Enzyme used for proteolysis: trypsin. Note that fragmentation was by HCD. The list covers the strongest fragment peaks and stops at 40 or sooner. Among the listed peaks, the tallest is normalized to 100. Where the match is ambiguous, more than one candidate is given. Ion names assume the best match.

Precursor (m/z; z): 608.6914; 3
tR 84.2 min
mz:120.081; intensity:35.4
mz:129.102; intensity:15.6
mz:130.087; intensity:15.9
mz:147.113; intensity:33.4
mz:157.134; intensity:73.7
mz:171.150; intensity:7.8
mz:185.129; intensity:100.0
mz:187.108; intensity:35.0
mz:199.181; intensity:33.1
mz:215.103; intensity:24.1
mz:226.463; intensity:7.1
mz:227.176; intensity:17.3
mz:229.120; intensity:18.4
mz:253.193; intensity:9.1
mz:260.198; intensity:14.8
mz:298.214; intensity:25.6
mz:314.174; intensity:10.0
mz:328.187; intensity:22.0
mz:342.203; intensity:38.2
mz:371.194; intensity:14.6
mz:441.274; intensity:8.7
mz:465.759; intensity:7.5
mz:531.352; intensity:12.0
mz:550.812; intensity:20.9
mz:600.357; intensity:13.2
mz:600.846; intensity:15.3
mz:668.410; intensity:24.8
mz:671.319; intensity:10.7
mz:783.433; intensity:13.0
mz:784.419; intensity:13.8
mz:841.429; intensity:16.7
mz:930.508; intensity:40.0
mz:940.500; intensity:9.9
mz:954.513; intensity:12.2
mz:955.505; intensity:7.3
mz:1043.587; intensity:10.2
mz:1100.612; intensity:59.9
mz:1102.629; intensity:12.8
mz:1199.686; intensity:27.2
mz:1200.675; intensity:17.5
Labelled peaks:
m/z 147.11: y1
m/z 260.20: y2
m/z 531.35: y5
m/z 668.41: y6
m/z 783.43: y7
m/z 930.51: y8
m/z 465.76: y8²⁺
m/z 1043.59: y9
m/z 1100.61: y10
m/z 550.81: y10²⁺
m/z 1199.69: y11
m/z 185.13: b2
m/z 298.21: b3
m/z 129.10: y1-H2O
m/z 130.09: y1-NH3
m/z 157.13: a2
m/z 187.11: internal DV-CO
m/z 199.18: internal LL-CO
m/z 215.10: internal DV
m/z 227.18: internal LL
m/z 229.12: internal LD
m/z 314.17: internal DVV
m/z 328.19: internal LDV
m/z 342.20: internal LLD
m/z 371.19: internal DVVG
m/z 441.27: internal LLDV
m/z 120.08: imm(F)
What it could be:
#1 LALLDVVGIFDHSLAIK, 99%
Formula: C86H142N20O23; Mass error: -1.8 ppm; Explained intensity: 83%; Cleavages seen: 11 of 16; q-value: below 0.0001; Precursor neutral mass: 1823.052 Da